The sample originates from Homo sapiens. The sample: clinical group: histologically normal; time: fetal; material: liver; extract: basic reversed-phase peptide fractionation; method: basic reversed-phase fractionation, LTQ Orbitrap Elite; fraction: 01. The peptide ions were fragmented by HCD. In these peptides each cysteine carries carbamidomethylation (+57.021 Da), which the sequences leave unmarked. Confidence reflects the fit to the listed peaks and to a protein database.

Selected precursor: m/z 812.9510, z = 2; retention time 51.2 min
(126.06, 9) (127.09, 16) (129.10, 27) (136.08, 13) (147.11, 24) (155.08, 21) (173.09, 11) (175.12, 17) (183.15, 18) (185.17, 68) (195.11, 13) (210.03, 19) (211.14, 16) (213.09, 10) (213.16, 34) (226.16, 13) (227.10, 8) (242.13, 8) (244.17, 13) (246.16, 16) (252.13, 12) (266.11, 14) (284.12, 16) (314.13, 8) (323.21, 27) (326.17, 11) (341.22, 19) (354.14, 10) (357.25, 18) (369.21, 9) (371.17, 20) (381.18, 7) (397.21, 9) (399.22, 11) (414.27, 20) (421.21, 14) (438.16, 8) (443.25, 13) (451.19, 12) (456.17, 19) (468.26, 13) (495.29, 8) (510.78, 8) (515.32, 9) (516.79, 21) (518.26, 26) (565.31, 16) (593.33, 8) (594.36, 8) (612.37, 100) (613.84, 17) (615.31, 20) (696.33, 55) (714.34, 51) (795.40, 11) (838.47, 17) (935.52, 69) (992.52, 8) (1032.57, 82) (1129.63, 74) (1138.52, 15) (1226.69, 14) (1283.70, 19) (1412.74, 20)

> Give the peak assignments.
int(GP-CO): 127.09
int(GP): 155.08
int(TA): 173.09
a2+: 185.17
int(PP): 195.11
b2+: 213.16
int(PK): 226.16
int(PE): 227.10
int(GPP): 252.13
int(EGP-H2O): 266.11
int(EGP): 284.12
int(PPK): 323.21
int(EGPP): 381.18
b4+: 399.22
int(PPPE): 421.21
y9++: 468.26
int(PPKTA): 495.29
y5+: 515.32
y10++: 516.79
int(PPPPE): 518.26
y11++: 565.31
b6+: 593.33
y6-H2O+: 594.36
y6+: 612.37
y12++: 613.84
int(PPPPPE): 615.31
y8+: 838.47
y9+: 935.52
y10+: 1032.57
y11+: 1129.63
y12+: 1226.69
y13+: 1283.70
y14+: 1412.74

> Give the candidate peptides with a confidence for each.
LVEGPPPPPEPPKTAV
Confidence: 0.99
Runners-up: none

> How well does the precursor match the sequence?
Calculated m/z: 812.9509; error: +0.1 ppm.

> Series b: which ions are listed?
b2, b4 and b6.

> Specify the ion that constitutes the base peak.
The signal at m/z 612.37 is annotated y6+: the last 6 residues (PPKTAV), charge 1+.

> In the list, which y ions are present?
y5, y6, y8, y9, y10, y11, y12, y13 and y14.